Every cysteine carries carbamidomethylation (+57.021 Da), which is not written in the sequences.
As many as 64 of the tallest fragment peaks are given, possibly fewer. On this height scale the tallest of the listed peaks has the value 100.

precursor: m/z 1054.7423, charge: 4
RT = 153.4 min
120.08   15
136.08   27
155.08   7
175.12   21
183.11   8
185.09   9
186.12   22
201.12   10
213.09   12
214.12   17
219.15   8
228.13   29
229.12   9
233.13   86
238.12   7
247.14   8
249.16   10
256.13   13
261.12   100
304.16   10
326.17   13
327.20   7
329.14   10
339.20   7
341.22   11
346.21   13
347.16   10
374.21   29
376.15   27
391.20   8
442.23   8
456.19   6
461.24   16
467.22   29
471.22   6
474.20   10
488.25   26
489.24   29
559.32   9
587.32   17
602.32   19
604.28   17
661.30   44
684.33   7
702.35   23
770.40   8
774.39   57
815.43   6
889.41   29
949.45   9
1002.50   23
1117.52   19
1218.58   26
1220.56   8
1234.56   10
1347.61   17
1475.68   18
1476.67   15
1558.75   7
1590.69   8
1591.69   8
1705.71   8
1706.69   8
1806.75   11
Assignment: LDPYINVDPGTMSPIQHGEVFVTDDGAETDLDLGHYER
Assignment confidence: 0.99
PTMs: none
Calculated monoisotopic mass: 4214.9379 Da
Precursor mass error: +0.5 ppm
Backbone bonds with an ion: 20 of 37
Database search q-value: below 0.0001
Protein match: CTP synthase (pyrG, B4EUF6)
Protein positions: 41-78
Organism: Proteus mirabilis
Order not fixed by the main ion series: L1-D2, N6-V7, D8-V22, G26-A27
Annotated peaks:
120.08   15 "imm F"
136.08   27 "imm Y"
155.08   7 "int PG"
175.12   21 "y1"
183.11   8 "unassigned"
185.09   9 "int SP"
186.12   22 "int NV-28"
201.12   10 "a2"
213.09   12 "int DP"
214.12   17 "int NV"
219.15   8 "int VF-28"
228.13   29 "int IN"
229.12   9 "b2"
233.13   86 "int PY-28"
238.12   7 "int PGT-18"
247.14   8 "int VF"
249.16   10 "unassigned"
256.13   13 "int PGT"
261.12   100 "int PY"
304.16   10 "y2"
326.17   13 "b3"
327.20   7 "int INV"
329.14   10 "int NVD"
339.20   7 "int PIQ"
341.22   11 "unassigned"
346.21   13 "int VFV"
347.16   10 "unassigned"
374.21   29 "int PYI"
376.15   27 "int DPY"
391.20   8 "int YIN"
442.23   8 "int INVD"
456.19   6 "unassigned"
461.24   16 "a4"
467.22   29 "y3"
471.22   6 "b4-18"
474.20   10 "int PGTMS"
488.25   26 "int PYIN"
489.24   29 "b4"
559.32   9 "unassigned"
587.32   17 "unassigned"
602.32   19 "b5"
604.28   17 "y4"
661.30   44 "y5"
684.33   7 "unassigned"
702.35   23 "int PYINVD"
770.40   8 "unassigned"
774.39   57 "y6"
815.43   6 "b7"
889.41   29 "y7"
949.45   9 "unassigned"
1002.50   23 "y8"
1117.52   19 "y9"
1218.58   26 "y10"
1220.56   8 "unassigned"
1234.56   10 "unassigned"
1347.61   17 "y11"
1475.68   18 "y13"
1476.67   15 "unassigned"
1558.75   7 "unassigned"
1590.69   8 "y14"
1591.69   8 "y14 13C"
1705.71   8 "y15"
1706.69   8 "unassigned"
1806.75   11 "y16"

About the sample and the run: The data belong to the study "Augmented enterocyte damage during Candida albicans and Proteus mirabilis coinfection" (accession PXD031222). The study covers Candida albicans and Proteus mirabilis HI4320. Digestion enzyme: trypsin. Analysis was carried out on Q Exactive HF.